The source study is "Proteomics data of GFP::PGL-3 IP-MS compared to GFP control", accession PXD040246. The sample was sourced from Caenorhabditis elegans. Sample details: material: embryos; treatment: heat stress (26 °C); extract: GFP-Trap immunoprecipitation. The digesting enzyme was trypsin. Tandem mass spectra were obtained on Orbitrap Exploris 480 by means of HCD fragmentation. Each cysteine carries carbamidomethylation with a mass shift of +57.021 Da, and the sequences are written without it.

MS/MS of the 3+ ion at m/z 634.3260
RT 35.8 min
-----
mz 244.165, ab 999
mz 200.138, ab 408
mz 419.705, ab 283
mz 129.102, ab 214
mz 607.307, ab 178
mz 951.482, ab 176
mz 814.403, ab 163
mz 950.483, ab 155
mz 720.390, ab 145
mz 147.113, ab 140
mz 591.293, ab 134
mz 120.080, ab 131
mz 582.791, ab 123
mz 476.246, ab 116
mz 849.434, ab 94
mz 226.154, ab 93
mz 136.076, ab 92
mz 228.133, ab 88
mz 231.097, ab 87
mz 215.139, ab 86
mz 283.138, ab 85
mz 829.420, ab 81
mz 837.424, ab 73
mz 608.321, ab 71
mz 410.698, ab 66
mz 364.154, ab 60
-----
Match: NIKDHTEITEITFDPK, 99%
Mass error: -0.9 ppm
Cleavages seen: 9 of 15
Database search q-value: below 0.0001
Source protein: peptide-methionine (S)-S-oxide reductase (msra-1, O02089)
Residues: 45-60
Organism: Caenorhabditis elegans
Measured neutral mass: 1899.956 Da
Assigned peaks:
y2+	244.165
a2+	200.138
b7++	419.705
y1-H2O+	129.102
y5+	607.307
b8+	951.482
y8+	950.483
y6+	720.390
y1+	147.113
b10++	591.293
immonium F	120.080
b8++	476.246
y7+	849.434
y2-H2O+	226.154
b2+	228.133
TE internal	231.097
IT internal	215.139
y14++	837.424
b5+	608.321
b7-H2O++	410.698